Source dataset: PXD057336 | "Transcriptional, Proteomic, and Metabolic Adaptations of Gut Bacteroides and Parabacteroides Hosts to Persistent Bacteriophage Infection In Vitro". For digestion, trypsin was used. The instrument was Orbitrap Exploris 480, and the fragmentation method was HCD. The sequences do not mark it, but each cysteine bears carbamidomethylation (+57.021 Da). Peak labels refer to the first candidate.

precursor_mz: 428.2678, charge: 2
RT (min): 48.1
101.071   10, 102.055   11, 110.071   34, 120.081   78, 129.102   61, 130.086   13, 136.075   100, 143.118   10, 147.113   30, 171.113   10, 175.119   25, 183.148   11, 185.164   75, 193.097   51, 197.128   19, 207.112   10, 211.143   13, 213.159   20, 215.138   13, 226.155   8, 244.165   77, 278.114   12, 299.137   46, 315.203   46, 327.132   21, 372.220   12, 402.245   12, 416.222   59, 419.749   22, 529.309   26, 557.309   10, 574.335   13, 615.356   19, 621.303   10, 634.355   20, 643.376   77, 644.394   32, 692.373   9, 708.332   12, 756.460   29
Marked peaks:
- 101.071: imm Q
- 129.102: y1-H2O
- 130.086: y1-NH3
- 147.113: y1
- 185.164: a2
- 213.159: b2
- 226.155: y2-H2O
- 244.165: y2
- 643.376: y6
- 756.460: y7
Peptide call: VLGQLTPK (0.95)
Monoisotopic mass: 854.5226 Da
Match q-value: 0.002
Precursor neutral mass: 854.521 Da
Residues the ladder does not order: G3-T6